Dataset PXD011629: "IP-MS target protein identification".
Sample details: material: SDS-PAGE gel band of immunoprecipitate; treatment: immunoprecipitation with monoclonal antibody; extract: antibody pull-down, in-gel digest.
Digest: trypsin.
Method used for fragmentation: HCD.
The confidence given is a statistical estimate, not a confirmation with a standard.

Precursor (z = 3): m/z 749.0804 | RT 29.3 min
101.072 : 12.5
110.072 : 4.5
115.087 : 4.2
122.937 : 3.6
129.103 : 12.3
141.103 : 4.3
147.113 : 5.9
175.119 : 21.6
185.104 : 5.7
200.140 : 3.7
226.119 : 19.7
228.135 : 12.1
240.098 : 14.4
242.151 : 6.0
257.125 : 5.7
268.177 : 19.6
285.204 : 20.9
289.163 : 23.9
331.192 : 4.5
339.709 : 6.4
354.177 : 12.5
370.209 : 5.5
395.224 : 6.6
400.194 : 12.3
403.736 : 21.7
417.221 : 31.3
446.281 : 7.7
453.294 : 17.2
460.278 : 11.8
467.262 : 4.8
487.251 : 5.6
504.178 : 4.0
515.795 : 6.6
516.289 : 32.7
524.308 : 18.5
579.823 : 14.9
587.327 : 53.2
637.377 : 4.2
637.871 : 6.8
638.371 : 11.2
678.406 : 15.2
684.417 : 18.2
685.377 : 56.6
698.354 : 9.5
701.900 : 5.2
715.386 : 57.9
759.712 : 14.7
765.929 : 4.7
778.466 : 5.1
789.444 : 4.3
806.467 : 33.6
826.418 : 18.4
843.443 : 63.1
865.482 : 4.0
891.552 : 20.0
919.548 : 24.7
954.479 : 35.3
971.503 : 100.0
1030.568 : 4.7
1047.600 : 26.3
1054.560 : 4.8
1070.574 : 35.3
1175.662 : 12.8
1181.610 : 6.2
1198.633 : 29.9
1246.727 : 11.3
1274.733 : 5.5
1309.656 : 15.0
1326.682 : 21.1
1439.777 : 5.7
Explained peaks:
175.119,y1 +R
289.163,y2 +N
417.221,y3 +Q
516.289,y4 +V
587.327,y5 +A
715.386,y6 +Q
843.443,y7 +Q
971.503,y8 +Q
1070.574,y9 +V
1198.633,y10 +Q
1326.682,y11 +Q
1439.777,y12 +I
285.204,b2 +KR
453.294,b4 +PA
678.406,b6 +PQ
339.709,b6(2+)
806.467,b7 +Q
403.736,b7(2+)
919.548,b8 +I
460.278,b8(2+)
1047.600,b9 +Q
524.308,b9(2+)
1175.662,b10 +Q
1274.733,b11 +V
637.871,b11(2+)
701.900,b12(2+) +Q
765.929,b13(2+) +Q
865.482,b15(2+) +QA
400.194,y3-NH3
698.354,y6-NH3
826.418,y7-NH3
954.479,y8-NH3
1181.610,y10-NH3
1309.656,y11-NH3
268.177,b2-NH3
331.192,b6-NH3(2+)
789.444,b7-NH3
395.224,b7-NH3(2+)
515.795,b9-NH3(2+)
579.823,b10-NH3(2+)
778.466,a7
891.552,a8
200.140,internal QV-CO
226.119,internal PQ
228.135,internal QV
242.151,internal QI
257.125,internal QQ
354.177,internal PQQ
370.209,internal QQI
467.262,internal PQQI
101.072,immonium Q
Top candidate: KRPAPQQIQQVQQQAVQNR
Match confidence: 99%
Modified residues: none
Chemical formula: C94H161N35O29
Mass error: -0.3 ppm
Share of listed intensity explained: 83%
Bonds covered: 15 of 18
From protein: SWI/SNF-related matrix-associated actin-dependent regulator of chromatin subfamily D member 1 (SMARCD1, Q96GM5)
Location: 101-119
Observed mass: 2244.219 Da
Residues the ladder does not order: K1-R2, P3-A4, P5-Q6